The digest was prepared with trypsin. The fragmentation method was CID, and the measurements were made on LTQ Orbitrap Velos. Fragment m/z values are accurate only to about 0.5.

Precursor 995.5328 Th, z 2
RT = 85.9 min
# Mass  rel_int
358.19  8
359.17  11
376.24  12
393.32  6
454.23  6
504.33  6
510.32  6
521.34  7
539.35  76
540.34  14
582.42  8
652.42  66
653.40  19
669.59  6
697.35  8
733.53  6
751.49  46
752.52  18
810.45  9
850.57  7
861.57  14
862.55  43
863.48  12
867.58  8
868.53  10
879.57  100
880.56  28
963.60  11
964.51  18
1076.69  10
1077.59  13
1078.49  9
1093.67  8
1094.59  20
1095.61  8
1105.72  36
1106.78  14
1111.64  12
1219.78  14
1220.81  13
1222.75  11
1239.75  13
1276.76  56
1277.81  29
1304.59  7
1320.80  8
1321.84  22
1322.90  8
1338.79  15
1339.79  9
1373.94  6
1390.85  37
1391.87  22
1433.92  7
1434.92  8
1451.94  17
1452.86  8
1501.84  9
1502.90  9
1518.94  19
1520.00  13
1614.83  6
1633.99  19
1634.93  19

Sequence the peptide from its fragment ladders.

With m/z 995.5328 and charge 2+, the precursor has a neutral mass of 1989.051 Da.

y series read C-terminus first; origin at water plus a proton (19.018):
y(n) 376.24: +357.22 = an unread stretch
y(n) 539.35: +163.11 = Y
y(n) 652.42: +113.07 = L/I
y(n) 751.49: +99.07 = V
y(n) 879.57: +128.08 = K/Q
y(n) 1105.72: +226.15 = tentatively E + P, or L/I + L/I, order unknown
y(n) 1219.78: +114.06 = N
y(n) 1276.76: +56.98 = G
y(n) 1390.85: +114.09 = N
y(n) 1518.94: +128.09 = K/Q
y(n) 1633.99: +115.05 = D
Whole peptide (MH+) minus the last y ion: 356.07 = an unread stretch

b-ion ladder, read starting at the N-terminus, from a single proton (1.007):
b(n) 1111.64: +1110.63 = an unread stretch
b(n) 1239.75: +128.11 = K/Q
b(n) 1338.79: +99.04 = V
b(n) 1451.94: +113.15 = L/I
b(n) 1614.83: +162.89 = Y
From the final b ion to the full peptide (MH+, water subtracted): 357.22 = an unread stretch

That gives <gap 356.07>D(K/Q)NGN<gap 226.15>(K/Q)VLY<gap 357.22>; these steps do not settle the rest. L = Leu or Ile.

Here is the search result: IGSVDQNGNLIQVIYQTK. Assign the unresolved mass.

- IGSV: calculated 356.206, observed 356.07
- LI: calculated 226.168, observed 226.15
- QTK: calculated 357.201, observed 357.22
The peptide's calculated mass is 1989.053 Da.

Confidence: 99%
Explained peaks:
358.19: y3-H2O
359.17: y3-NH3
376.24: y3
454.23: b5-H2O
521.34: y4-H2O
539.35: y4
540.34: y4 13C
582.42: b6-H2O
652.42: y5
653.40: y5 13C
697.35: b7-NH3
733.53: y6-H2O
751.49: y6
752.52: y6 13C
861.57: y7-H2O
862.55: y7-NH3
863.48: y7-NH3 13C
868.53: b9-NH3
879.57: y7
880.56: y7 13C
1093.67: b11-H2O
1094.59: b11-NH3
1095.61: b11-NH3 13C
1105.72: y9
1106.78: y9 13C
1111.64: b11
1219.78: y10
1220.81: y10 13C
1222.75: b12-NH3
1239.75: b12
1276.76: y11
1277.81: y11 13C
1320.80: b13-H2O
1321.84: b13-NH3
1322.90: b13-NH3 13C
1338.79: b13
1339.79: b13 13C
1373.94: y12-NH3
1390.85: y12
1391.87: y12 13C
1433.92: b14-H2O
1434.92: b14-NH3
1451.94: b14
1452.86: b14 13C
1501.84: y13-NH3
1502.90: y13-NH3 13C
1518.94: y13
1520.00: y13 13C
1614.83: b15
1633.99: y14
1634.93: y14 13C